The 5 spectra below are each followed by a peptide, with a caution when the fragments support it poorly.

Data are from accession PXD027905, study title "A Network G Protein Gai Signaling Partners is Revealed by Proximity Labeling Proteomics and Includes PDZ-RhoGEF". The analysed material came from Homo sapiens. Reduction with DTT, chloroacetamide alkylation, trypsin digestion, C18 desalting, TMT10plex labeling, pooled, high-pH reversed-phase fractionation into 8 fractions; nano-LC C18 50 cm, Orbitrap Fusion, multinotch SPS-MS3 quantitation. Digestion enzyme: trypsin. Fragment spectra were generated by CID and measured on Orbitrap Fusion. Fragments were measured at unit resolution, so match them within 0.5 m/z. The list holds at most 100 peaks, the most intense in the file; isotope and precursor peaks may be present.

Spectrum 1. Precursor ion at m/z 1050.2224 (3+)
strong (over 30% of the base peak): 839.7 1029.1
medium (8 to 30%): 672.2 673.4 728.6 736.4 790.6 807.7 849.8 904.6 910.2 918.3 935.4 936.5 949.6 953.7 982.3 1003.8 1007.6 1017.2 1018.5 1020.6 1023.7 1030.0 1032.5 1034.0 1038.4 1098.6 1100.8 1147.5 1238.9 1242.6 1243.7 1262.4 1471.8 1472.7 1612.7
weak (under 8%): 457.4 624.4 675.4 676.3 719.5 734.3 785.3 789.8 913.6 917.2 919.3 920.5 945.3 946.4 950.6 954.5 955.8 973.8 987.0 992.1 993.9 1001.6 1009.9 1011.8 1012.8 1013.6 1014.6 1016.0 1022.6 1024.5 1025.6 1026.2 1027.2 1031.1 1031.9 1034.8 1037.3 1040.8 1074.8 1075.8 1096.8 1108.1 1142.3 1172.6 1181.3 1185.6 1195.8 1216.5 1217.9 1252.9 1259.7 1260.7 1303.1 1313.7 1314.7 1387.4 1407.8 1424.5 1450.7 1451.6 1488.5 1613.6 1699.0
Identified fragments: 672.2 (b8^2+); 673.4 (y5); 728.6 (b9^2+); 790.6 (y13^2+); 849.8 (b11^2+); 913.6 (b4); 918.3 (b12^2+); 935.4 (y7); 949.6 (b21^3+); 953.7 (b13^2+); 982.3 (b14^2+); 1074.8 (y18^2+); 1098.6 (y8); 1185.6 (y9); 1242.6 (y10); 1313.7 (y11); 1450.7 (y12); 1451.6 (y12 isotope)
Candidates, best first:
- [TMT6plex]-NK[TMT6plex]PDSTQLILEHAGSYFDEIQQR selected as M+1 [medium]
- [TMT6plex]-N[Deamidated]K[TMT6plex]PDSTQLILEHAGSYFDEIQQR [very low]
The extra dalton could be deamidation or an isotope peak.
Protein match: Triple functional domain protein (TRIO, O75962)
Position in protein: 1389-1411

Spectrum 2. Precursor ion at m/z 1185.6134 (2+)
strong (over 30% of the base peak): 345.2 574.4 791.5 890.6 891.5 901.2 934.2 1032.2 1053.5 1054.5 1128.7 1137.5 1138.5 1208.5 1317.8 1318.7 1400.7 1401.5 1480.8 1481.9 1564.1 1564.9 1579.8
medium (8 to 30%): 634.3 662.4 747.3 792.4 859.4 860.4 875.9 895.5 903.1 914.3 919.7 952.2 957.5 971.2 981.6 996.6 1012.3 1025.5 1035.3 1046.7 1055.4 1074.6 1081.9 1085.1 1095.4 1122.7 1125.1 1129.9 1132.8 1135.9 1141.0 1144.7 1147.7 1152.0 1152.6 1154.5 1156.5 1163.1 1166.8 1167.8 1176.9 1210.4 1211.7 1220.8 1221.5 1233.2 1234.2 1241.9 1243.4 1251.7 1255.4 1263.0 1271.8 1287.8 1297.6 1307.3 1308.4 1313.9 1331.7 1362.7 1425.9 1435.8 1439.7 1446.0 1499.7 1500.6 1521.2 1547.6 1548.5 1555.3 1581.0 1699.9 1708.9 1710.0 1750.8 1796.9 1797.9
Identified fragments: 345.2 (b1); 574.4 (y5); 662.4 (b4); 791.5 (b5); 792.4 (b5 isotope); 859.4 (y8); 890.6 (b6); 891.5 (b6 isotope); 1053.5 (b7); 1054.5 (b7 isotope); 1122.7 (a8); 1176.9 (precursor-H2O^2+); 1220.8 (y11); 1297.6 (b9); 1317.8 (y12); 1318.7 (y12 isotope); 1480.8 (y13); 1481.9 (y13 isotope); 1579.8 (y14); 1708.9 (y15); 1710.0 (y15 isotope); 1796.9 (b14); 1797.9 (b14 isotope)
Candidates, best first:
- [TMT6plex]-N[Deamidated]GFLEVYPFTLVADVNADR [high]
PTMs: a TMT 6/10/11-plex tag on the N-terminus and deamidation on N1
Chemical formula: C106[13C]4H165N24[15N]O33
Error: +0.7 ppm
Protein match: Gamma-interferon-inducible protein 16 (IFI16, Q16666)
Position in protein: 639-657

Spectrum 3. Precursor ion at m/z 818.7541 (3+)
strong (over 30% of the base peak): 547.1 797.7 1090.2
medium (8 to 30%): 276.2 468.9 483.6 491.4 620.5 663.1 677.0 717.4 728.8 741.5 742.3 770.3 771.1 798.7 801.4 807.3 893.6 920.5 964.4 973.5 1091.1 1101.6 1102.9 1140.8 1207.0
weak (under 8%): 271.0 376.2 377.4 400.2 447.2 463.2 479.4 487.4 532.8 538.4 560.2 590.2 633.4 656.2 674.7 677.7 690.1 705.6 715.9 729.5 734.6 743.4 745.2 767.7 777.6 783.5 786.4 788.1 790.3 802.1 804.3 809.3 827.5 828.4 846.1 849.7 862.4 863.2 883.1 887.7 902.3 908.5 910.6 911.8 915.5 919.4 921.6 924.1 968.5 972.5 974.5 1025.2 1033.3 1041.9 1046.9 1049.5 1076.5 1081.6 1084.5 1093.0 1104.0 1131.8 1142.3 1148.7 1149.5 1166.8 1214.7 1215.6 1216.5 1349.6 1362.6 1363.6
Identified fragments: 276.2 (y2); 547.1 (b8^2+); 620.5 (b9^2+); 633.4 (y5); 677.0 (b10^2+); 741.5 (b11^2+); 770.3 (b12^2+); 801.4 (y7-H2O); 827.5 (b6); 964.4 (b7); 973.5 (y9); 974.5 (y9 isotope); 1090.2 (b18^2+); 1140.8 (b19^2+); 1215.6 (y11); 1362.6 (y12); 1363.6 (y12 isotope)
Candidates, best first:
- [TMT6plex]-EGILGQHQFLEGPEGIEN[Deamidated]TR [high]
PTMs: a TMT 6/10/11-plex tag on the N-terminus and deamidation on N18
Chemical formula: C104[13C]4H169N28[15N]O36
Error: +0.6 ppm
Protein match: Integrin alpha-2 (ITGA2, P17301)
Position in protein: 534-553

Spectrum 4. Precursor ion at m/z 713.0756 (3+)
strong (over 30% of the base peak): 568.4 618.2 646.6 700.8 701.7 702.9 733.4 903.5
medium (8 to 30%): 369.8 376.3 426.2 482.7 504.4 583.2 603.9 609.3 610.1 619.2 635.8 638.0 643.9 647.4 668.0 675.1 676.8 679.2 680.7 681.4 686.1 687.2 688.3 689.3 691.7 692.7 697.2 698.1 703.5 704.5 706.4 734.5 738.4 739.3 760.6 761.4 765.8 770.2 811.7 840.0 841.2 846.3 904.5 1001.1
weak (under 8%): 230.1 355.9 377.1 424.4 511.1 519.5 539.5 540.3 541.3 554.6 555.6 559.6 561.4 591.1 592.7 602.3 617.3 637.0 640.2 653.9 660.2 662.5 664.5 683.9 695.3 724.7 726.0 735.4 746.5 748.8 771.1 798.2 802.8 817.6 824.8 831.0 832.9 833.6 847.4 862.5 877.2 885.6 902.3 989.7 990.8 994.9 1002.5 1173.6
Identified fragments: 369.8 (b5^2+); 376.3 (y1); 377.1 (y1 isotope); 426.2 (b6^2+); 482.7 (b7^2+); 504.4 (y2); 568.4 (b9^2+); 602.3 (y3-NH3); 618.2 (b10^2+); 643.9 (y10^2+); 646.6 (b11^2+); 700.8 (y11^2+); 702.9 (b12^2+); 733.4 (y4); 734.5 (y4 isotope); 738.4 (b5); 817.6 (b14^2+); 846.3 (y5); 847.4 (y5 isotope); 903.5 (y6); 904.5 (y6 isotope); 1002.5 (y7); 1173.6 (y9)
Candidates, best first:
- [TMT6plex]-AVNSHLLGNVGINN[Deamidated]QK[TMT6plex] [low]
- [TMT6plex]-AVNSHLLGNVGIN[Deamidated]NQK[TMT6plex] [low]
The doubt is over which residue is modified.
Protein match: Golgin-45 (BLZF1, Q9H2G9)
Position in protein: 305-320

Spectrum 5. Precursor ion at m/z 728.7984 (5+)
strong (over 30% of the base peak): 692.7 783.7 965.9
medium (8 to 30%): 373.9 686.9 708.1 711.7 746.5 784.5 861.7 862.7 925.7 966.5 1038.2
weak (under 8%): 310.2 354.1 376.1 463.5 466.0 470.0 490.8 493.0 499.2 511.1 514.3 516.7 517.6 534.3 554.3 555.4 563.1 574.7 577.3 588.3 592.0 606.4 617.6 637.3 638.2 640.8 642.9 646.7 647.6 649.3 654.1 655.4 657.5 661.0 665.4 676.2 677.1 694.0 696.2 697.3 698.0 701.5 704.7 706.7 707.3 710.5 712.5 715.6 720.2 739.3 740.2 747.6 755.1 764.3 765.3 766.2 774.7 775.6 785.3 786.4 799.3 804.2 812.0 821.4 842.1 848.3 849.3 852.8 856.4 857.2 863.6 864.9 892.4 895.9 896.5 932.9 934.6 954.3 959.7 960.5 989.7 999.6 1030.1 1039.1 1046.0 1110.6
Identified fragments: 373.9 (y5^2+); 534.3 (y3); 655.4 (b4); 692.7 (y17^3+); 711.7 (y11^2+); 746.5 (y5); 747.6 (y5 isotope); 783.7 (y20^3+ or b14^2+); 861.7 (y14^2+); 862.7 (b23^3+); 925.7 (y15^2+); 965.9 (b26^3+); 1038.2 (y17^2+)
Candidates, best first:
- [TMT6plex]-TARPFGAPPPADSAPQQN[Deamidated]GQPLRPLVPDASK[TMT6plex] [medium]
- [TMT6plex]-TARPFGAPPPADSAPQQ[Deamidated]NGQPLRPLVPDASK[TMT6plex] [very low]
- [TMT6plex]-TARPFGAPPPADSAPQ[Deamidated]QNGQPLRPLVPDASK[TMT6plex] [very low]
The doubt is over which residue is modified.
Protein match: PDZ and LIM domain protein 7 (PDLIM7, Q9NR12)
Position in protein: 115-145